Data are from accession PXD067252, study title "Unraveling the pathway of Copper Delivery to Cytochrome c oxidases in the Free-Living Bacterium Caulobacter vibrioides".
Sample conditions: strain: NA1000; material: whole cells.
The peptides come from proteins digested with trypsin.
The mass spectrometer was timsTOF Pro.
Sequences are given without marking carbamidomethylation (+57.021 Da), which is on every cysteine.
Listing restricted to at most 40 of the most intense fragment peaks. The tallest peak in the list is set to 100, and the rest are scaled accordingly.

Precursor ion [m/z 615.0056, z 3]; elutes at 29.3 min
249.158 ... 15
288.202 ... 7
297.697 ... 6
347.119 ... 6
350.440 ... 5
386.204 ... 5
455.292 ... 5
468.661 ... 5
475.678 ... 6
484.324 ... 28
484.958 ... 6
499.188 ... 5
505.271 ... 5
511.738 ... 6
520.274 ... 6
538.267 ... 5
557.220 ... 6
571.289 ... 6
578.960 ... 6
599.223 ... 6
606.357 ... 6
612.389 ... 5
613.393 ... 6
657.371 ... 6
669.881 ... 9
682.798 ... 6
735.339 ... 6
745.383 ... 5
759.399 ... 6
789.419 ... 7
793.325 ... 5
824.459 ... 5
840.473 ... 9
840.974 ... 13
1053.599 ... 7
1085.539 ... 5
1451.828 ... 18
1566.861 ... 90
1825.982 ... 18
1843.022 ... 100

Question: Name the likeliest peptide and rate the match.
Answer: YLDLERPSEKQPVLR
Confidence: 0.99
Competing matches: none

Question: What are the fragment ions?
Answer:
1566.86	y13
484.32	y4
1451.83	y12
249.16	a2
840.97	y14^2 iso1
669.88	y11^2
840.47	y14^2
1053.60	y9
288.20	y2
612.39	y5
1085.54	b9-H2O
386.20	internal EKQ
505.27	b4

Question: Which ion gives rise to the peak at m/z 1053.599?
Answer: For m/z 1053.599, the assignment is y9: the last 9 residues (PSEKQPVLR), charge 1+.